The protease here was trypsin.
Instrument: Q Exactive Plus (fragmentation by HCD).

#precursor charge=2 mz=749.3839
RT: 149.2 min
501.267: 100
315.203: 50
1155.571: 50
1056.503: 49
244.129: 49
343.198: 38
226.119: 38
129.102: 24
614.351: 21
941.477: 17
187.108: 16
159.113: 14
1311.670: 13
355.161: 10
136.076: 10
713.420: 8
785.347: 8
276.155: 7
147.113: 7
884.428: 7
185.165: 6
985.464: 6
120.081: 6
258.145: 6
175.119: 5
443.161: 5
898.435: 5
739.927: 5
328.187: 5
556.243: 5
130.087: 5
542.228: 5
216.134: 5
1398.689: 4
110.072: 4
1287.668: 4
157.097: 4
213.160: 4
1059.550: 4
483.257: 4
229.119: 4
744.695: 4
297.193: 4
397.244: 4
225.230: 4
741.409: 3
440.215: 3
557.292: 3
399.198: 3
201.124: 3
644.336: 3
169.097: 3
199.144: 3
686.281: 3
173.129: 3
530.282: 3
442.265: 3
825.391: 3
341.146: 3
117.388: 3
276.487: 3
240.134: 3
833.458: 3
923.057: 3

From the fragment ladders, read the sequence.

Neutral precursor mass: 1496.753 Da, from m/z 749.3839 at charge 2+.

y series, C-terminal end first, starting from the mass of water plus a proton (19.018):
y1 147.113: +128.095 = K
y2 276.155: +129.042 = E
y4 501.267: +225.112 = tentatively P + Q, order unknown
y5 614.351: +113.084 = L/I
y6 713.420: +99.069 = V
y7 941.477: +228.057 = C(+125.05)
y8 1056.503: +115.026 = D
y9 1155.571: +99.068 = V
y 1311.670: +156.099 = tentatively R, or G + V, order unknown
y 1398.689: +87.019 = S
Last y -> MH+ (whole peptide): 99.07 = V

b ladder (N-terminus first), start = proton (1.007):
b2 187.108: +186.101 = tentatively S + V, order unknown
b3 244.129: +57.021 = G
b4 343.198: +99.069 = V
b5 442.265: +99.067 = V
b6 557.292: +115.027 = D
b7 785.347: +228.055 = C(+125.05)

Putting the steps together: VSGVVDC(+125.05)VL<gap 225.112>EK. This is not a full sequence. Read L as L or I.

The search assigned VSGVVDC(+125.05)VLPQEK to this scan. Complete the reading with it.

225.112: PQ, 225.111 by calculation
Calculated mass 1496.754 Da; observed 1496.753 Da.

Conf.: near certain, 99%
Fragment assignments: 147.113 (y1) | 276.155 (y2) | 501.267 (y4) | 614.351 (y5) | 713.420 (y6) | 941.477 (y7) | 1056.503 (y8) | 1155.571 (y9) | 1311.670 (y11) | 1398.689 (y12) | 187.108 (b2) | 244.129 (b3) | 343.198 (b4) | 442.265 (b5) | 557.292 (b6) | 785.347 (b7) | 129.102 (y1-H2O) | 130.087 (y1-NH3) | 258.145 (y2-H2O) | 483.257 (y4-H2O) | 169.097 (b2-H2O) | 226.119 (b3-H2O) | 159.113 (a2) | 216.134 (a3) | 315.203 (a4) | 157.097 (internal-GV) | 185.165 (internal-VL-CO) | 199.144 (internal-VV) | 213.160 (internal-VL) | 355.161 (internal-PQE) | 443.161 (internal-VDC(+125.05)) | 542.228 (internal-VVDC(+125.05)) | 556.243 (internal-DC(+125.05)VL)